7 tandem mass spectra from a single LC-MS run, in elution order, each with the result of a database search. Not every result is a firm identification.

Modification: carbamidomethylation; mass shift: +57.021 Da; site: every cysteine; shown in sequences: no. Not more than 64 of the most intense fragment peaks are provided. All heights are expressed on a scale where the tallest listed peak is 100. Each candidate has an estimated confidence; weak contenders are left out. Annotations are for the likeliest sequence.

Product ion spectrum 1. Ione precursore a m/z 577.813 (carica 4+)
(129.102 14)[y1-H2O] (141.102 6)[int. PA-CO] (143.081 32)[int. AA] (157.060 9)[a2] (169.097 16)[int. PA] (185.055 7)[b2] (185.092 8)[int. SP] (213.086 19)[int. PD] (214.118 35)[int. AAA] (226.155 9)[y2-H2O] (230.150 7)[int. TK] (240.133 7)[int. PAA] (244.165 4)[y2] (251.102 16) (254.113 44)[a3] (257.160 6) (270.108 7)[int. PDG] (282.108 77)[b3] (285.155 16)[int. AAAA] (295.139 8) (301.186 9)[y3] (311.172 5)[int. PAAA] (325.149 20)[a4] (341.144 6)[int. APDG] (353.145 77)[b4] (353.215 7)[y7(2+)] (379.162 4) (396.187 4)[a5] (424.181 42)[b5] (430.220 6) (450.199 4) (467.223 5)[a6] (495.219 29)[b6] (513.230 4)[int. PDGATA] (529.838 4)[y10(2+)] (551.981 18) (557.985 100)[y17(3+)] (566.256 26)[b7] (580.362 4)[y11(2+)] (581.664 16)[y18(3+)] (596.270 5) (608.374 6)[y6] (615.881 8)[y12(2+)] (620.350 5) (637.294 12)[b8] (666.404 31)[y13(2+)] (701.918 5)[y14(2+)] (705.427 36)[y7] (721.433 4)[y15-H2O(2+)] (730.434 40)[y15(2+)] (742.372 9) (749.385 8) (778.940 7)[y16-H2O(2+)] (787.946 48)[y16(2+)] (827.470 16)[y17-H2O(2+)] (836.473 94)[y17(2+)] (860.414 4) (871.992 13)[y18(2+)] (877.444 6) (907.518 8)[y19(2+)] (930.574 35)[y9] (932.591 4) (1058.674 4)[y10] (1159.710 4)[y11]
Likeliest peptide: D[Dehydrated]SPAAAAAPDGATATKPKPPPIGPK
Posterior probability: 65%
Runners-up: DS[Dehydrated]PAAAAAPDGATATKPKPPPIGPK, 15%; anything else, 20%
Positional isomers that this scan does not fully resolve.

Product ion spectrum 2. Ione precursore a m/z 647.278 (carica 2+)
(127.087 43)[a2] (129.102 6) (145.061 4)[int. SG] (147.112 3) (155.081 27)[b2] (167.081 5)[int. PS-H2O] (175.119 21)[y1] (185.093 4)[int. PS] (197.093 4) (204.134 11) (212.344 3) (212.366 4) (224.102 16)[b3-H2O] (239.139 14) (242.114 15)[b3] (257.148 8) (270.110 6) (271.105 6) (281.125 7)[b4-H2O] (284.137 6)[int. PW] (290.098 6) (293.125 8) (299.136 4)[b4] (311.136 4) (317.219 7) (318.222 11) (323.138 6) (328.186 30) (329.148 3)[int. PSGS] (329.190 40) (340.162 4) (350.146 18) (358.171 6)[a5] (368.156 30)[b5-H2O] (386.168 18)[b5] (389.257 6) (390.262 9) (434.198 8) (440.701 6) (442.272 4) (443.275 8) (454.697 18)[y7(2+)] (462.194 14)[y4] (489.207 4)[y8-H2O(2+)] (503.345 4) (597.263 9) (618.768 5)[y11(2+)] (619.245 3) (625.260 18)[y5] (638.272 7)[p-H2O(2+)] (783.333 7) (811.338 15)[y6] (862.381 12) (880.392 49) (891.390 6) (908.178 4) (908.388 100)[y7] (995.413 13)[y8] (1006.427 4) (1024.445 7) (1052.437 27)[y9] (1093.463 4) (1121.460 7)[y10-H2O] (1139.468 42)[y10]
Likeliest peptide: GPSGSPWYGS[Formyl]DR
Posterior probability: 85%
Runners-up: anything else, 15%

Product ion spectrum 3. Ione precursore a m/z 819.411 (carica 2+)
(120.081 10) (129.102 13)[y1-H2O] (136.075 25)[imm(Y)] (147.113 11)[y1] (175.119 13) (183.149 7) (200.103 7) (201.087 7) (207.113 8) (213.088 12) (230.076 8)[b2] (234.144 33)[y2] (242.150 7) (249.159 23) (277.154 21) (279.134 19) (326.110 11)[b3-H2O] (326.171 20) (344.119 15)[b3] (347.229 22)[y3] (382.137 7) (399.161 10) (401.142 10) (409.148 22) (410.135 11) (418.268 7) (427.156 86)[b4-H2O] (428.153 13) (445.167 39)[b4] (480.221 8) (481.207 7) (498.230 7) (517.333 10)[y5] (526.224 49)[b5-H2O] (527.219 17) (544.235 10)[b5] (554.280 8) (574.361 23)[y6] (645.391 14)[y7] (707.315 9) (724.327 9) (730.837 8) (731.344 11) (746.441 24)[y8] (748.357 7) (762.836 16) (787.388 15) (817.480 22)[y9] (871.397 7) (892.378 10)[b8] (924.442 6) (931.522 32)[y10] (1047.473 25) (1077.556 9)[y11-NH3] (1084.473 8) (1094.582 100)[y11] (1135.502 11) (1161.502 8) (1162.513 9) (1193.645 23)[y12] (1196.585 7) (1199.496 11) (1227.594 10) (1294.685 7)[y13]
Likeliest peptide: [Formyl]-SNNTVYNATAGGIISK
Posterior probability: 70%
Runners-up: S[Formyl]NNTVYNATAGGIISK, 15%
Positional isomers that this scan does not fully resolve.

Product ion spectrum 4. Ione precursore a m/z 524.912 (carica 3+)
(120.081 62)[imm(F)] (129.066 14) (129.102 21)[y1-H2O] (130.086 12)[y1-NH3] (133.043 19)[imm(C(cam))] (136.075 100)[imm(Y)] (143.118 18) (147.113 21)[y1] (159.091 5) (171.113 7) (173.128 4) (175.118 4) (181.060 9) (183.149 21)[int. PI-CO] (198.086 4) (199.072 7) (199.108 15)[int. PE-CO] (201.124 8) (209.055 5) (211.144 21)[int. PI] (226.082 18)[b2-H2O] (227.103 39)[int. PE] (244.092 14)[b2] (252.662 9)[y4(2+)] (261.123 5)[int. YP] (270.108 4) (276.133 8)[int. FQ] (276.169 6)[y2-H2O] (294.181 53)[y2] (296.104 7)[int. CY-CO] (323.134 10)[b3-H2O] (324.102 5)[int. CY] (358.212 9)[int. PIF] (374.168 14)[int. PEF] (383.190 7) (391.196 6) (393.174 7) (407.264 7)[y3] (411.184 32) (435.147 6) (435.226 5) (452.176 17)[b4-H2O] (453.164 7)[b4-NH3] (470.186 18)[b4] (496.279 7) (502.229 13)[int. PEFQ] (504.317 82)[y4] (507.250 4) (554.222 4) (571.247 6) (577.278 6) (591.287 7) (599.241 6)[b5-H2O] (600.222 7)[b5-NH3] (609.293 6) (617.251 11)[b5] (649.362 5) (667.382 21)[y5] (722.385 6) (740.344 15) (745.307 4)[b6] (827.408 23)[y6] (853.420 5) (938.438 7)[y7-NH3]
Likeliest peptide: ENPEFQCYPIFK via the M+1 peak
Posterior probability: 99%

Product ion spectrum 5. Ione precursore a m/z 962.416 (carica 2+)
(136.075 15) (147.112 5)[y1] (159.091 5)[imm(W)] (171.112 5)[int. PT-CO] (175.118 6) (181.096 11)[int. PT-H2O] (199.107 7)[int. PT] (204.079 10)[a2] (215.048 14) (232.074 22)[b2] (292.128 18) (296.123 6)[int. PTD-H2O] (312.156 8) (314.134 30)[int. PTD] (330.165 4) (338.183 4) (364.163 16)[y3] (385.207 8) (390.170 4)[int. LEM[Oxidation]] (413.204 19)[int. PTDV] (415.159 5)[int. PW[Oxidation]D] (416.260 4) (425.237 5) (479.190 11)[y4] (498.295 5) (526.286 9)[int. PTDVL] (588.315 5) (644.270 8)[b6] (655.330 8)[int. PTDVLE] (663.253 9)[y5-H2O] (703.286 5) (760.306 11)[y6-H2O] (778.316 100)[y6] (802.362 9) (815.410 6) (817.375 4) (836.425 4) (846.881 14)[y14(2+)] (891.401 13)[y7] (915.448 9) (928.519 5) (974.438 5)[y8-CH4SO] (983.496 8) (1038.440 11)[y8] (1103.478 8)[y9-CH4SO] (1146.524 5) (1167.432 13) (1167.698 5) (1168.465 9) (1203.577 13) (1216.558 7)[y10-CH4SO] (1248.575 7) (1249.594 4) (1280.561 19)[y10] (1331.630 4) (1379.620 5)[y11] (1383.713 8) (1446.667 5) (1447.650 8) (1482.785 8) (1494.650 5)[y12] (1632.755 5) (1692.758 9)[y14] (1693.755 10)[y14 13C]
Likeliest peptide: ACPTDVLEM[Oxidation]IPW[Oxidation]DGCK
Posterior probability: 65%
Runners-up: ACPTDVLEM[Oxidation]IP[Oxidation]WDGCK, 10%; anything else, 25%
Positional isomers that this scan does not fully resolve.

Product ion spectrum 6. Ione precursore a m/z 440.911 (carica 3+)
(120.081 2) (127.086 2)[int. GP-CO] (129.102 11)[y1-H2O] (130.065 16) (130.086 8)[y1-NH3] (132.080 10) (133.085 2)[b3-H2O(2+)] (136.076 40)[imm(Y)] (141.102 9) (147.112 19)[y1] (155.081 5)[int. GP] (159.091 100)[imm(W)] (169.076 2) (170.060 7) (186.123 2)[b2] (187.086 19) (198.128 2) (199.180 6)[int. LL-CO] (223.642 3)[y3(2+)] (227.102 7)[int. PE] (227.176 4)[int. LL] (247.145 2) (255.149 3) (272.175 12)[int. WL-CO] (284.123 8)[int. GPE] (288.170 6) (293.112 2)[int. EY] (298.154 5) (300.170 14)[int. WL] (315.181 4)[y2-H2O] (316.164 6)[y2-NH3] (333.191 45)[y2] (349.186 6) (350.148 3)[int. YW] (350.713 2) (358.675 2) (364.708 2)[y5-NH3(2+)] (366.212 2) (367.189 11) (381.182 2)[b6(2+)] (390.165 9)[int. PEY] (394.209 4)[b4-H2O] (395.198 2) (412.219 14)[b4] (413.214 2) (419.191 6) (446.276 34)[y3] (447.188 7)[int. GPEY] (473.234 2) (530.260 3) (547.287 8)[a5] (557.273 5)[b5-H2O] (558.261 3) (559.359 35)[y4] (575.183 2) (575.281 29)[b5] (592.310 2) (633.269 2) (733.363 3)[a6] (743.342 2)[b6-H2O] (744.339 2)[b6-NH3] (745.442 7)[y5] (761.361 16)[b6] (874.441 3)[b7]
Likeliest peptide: KGPEYWLLWK via the M+1 peak
Posterior probability: 99%

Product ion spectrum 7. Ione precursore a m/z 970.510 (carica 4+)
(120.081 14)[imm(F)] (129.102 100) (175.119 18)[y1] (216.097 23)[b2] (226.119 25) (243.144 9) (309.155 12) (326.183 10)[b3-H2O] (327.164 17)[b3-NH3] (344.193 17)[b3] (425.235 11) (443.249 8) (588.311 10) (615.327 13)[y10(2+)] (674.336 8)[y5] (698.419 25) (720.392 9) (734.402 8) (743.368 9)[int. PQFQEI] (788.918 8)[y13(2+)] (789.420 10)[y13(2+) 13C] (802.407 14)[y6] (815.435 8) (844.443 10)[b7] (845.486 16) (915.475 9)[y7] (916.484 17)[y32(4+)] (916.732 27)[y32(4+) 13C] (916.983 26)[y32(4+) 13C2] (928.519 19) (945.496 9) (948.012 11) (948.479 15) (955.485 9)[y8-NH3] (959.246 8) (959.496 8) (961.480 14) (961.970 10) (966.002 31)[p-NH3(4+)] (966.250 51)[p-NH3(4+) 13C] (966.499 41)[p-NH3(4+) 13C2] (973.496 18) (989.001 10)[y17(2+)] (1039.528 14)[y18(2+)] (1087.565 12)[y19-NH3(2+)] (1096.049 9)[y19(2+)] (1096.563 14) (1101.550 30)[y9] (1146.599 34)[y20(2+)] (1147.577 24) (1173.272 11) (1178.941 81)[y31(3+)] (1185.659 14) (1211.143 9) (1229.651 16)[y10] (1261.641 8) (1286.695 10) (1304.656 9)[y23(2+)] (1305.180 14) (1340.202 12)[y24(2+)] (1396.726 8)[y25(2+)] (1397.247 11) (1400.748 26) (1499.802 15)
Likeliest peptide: TNKPQFQEIIASTKTLTAEAESFLKEGIQEQLER via the M+1 peak
Posterior probability: 98%

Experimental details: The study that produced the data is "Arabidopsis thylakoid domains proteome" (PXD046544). The sample was taken from Arabidopsis thaliana. The study maps the protein composition of thylakoid membrane domains (grana, grana margins or connecting domain, curvature, stroma lamellae) in Arabidopsis. Thylakoids were fractionated by digitonin solubilisation and differential centrifugation, and fractions were analysed by shotgun proteomics. The two runs here are a grana and a stroma lamellae fraction. Conditions of this sample: strain: Col-0; genotype: wild type; material: thylakoid stroma lamellae fraction. Digestion protease: trypsin. Acquired on Q Exactive with HCD.